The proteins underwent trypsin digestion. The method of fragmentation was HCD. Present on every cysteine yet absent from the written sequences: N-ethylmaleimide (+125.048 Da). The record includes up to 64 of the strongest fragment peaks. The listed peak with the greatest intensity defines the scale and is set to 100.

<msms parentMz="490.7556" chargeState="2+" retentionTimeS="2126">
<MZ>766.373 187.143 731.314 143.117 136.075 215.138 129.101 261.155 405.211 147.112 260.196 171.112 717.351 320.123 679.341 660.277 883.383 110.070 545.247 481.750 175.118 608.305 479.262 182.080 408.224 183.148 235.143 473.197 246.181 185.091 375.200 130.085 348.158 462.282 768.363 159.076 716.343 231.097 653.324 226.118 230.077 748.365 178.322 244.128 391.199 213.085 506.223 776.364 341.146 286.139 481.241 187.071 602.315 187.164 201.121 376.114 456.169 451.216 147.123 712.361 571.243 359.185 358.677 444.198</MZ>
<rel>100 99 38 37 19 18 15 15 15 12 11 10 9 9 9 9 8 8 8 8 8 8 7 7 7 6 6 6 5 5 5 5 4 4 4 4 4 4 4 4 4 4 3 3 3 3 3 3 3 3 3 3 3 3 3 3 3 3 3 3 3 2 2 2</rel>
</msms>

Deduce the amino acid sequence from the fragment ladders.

Precursor (2+) at m/z 490.7556: neutral mass 979.497 Da.

y series | from C-terminus | start H2O + H+ (19.018):
y1 147.112: +128.094 = K
y2 261.155: +114.043 = N
y3 408.224: +147.069 = F
y4 479.262: +71.038 = A
y5 608.305: +129.043 = E
y6 679.341: +71.036 = A
y7 766.373: +87.032 = S
From: last y ion; to: whole peptide (MH+); difference: 214.13 = a gap consistent with L/I + T

These steps get as far as (214.13 Da)SAEAFNK, leaving the gaps open.

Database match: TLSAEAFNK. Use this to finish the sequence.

The gap of 214.13 is TL, calculated 214.132.
The peptide's calculated mass is 979.497 Da.

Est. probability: 0.99
Fragment assignments: 129.10 is y1-H2O; 130.09 is y1-NH3; 147.11 is y1; 159.08 is internal SA; 187.14 is a2; 201.12 is internal LS; 215.14 is b2; 244.13 is y2-NH3; 261.16 is y2; 348.16 is internal EAF; 391.20 is y3-NH3; 408.22 is y3; 479.26 is y4; 481.75 is prec-H2O^2; 608.31 is y5; 679.34 is y6; 748.37 is y7-H2O; 766.37 is y7